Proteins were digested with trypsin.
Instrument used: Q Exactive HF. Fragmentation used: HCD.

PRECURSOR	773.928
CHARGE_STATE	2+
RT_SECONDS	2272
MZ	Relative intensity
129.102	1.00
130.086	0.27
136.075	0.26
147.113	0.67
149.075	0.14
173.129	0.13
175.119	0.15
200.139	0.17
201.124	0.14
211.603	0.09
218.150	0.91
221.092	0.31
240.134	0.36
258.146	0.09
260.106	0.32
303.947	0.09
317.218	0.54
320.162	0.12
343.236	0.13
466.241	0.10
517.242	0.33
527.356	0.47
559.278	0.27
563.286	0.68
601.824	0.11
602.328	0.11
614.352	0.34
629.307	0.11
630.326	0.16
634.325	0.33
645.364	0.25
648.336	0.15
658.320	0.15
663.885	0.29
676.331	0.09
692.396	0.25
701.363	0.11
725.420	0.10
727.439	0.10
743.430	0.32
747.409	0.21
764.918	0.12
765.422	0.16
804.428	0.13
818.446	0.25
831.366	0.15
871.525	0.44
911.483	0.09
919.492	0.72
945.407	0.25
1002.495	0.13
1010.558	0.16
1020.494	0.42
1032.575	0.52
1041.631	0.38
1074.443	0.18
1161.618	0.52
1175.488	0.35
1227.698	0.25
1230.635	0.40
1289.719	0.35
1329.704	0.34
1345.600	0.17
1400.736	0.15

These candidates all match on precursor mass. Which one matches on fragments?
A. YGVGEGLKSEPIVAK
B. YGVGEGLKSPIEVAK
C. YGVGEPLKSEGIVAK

A fits best.

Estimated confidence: firm
What each peak is:
* 147.11 = y1
* 218.15 = y2
* 317.22 = y3
* 527.36 = y5
* 743.43 = y7
* 871.53 = y8
* 1041.63 = y10
* 1227.70 = y12
* 614.35 = y12²⁺
* 663.89 = y13²⁺
* 692.40 = y14²⁺
* 221.09 = b2
* 320.16 = b3
* 676.33 = b7
* 804.43 = b8
* 1020.49 = b10
* 559.28 = b11²⁺
* 1230.64 = b12
* 1329.70 = b13
* 1400.74 = b14
* 129.10 = y1-H2O
* 130.09 = y1-NH3
* 200.14 = y2-H2O
* 201.12 = y2-NH3
* 725.42 = y7-H2O
* 658.32 = b7-H2O
* 1002.50 = b10-H2O
* 648.34 = a7
* 764.92 = precursor-H2O²⁺
* 765.42 = precursor-NH3²⁺
* 136.08 = Imm-Y
Another precursor seems to contribute: MQKEITALAPSTMK [z=2] - b2 260.11, b4 517.24, y5 563.29, b5 630.33, y6 634.33, y7 747.41, y8 818.45, y9 919.49, y10 1032.58, y11 1161.62, y12 1289.72